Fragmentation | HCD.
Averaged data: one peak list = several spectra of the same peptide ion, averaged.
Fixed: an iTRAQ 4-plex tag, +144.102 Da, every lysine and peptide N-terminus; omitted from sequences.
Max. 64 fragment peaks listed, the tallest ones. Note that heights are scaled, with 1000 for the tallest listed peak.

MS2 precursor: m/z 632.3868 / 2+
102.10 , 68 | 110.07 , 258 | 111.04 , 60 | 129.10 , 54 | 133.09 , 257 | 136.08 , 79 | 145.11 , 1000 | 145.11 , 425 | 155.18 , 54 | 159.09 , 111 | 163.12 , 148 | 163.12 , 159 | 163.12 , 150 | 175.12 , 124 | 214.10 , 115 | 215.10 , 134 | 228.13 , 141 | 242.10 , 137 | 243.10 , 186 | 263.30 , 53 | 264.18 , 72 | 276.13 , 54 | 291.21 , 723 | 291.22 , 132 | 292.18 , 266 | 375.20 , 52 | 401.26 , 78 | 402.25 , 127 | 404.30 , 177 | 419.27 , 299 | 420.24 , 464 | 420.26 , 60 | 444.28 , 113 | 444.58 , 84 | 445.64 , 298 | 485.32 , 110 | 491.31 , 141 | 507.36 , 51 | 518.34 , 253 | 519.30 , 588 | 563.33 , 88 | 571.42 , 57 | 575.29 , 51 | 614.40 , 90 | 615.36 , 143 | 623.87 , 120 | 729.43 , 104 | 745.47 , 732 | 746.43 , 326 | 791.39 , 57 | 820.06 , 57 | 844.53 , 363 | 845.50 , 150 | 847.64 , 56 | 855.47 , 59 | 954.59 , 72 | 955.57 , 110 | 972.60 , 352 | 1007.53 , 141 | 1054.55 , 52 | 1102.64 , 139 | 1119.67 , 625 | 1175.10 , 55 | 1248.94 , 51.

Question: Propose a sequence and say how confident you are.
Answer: FQVLNVQK - 99%

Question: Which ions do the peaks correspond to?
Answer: 145.11 is cleaved tag | 228.13 is internal QV | 264.18 is a1 | 291.21 is y1 | 292.18 is b1 | 401.26 is y2-H2O | 402.25 is y2-NH3 | 419.27 is y2 | 420.24 is b2 | 491.31 is a3 | 518.34 is y3 | 519.30 is b3 | 615.36 is b4-NH3 | 623.87 is p-NH3^2+ | 745.47 is y5 | 746.43 is b5 | 844.53 is y6 | 845.50 is b6 | 972.60 is y7

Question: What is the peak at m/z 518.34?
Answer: The annotation at m/z 518.34 is y3, which stands for the last 3 residues (VQK), charge 1+.

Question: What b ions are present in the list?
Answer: b1, b2, b3, b5 and b6.

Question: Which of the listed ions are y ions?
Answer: y1, y2, y3, y5, y6 and y7.